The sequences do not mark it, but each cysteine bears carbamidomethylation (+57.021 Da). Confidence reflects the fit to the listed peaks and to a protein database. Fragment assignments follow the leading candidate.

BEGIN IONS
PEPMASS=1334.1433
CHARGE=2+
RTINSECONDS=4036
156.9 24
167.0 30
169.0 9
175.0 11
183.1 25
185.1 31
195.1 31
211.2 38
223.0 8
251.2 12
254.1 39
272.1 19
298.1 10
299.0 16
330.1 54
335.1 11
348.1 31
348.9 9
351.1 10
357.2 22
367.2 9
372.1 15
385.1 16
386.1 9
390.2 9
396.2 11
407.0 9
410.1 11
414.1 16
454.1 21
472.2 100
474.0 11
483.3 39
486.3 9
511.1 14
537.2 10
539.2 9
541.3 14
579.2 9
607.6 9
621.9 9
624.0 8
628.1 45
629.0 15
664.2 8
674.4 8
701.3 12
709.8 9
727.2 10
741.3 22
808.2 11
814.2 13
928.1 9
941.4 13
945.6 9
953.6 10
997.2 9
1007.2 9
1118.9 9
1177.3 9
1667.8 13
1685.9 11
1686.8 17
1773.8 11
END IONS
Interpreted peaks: 335.1 = y4 | 472.2 = y5 | 628.1 = y7 | 741.3 = y8 | 941.4 = y10 | 1685.9 = y18 | 175.0 = b2 | 272.1 = b3 | 385.1 = b4 | 1667.8 = y18-H2O | 156.9 = b2-H2O | 254.1 = b3-H2O | 367.2 = b4-H2O | 357.2 = a4 | 541.3 = a6 | 454.1 = y5-H2O or a5 | 629.0 = y7 isotope
Likeliest peptide: SSPLPSYYSPATTTTTASLIGVHGSGD
Match confidence: 90%
PTMs: none
Formula: C116H179N29O43
Matched intensity: 37%
Backbone bonds with an ion: 9 of 26
Precursor neutral mass: 2666.272 Da
Termini: one end was not made by the enzyme

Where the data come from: The analysed material came from Arabidopsis thaliana. Conditions of this sample: material: inflorescence. Peptides were generated by digestion with trypsin. How were the spectra acquired? On Orbitrap Fusion, using HCD. Fragment masses are of low resolution, good to about 0.5 m/z.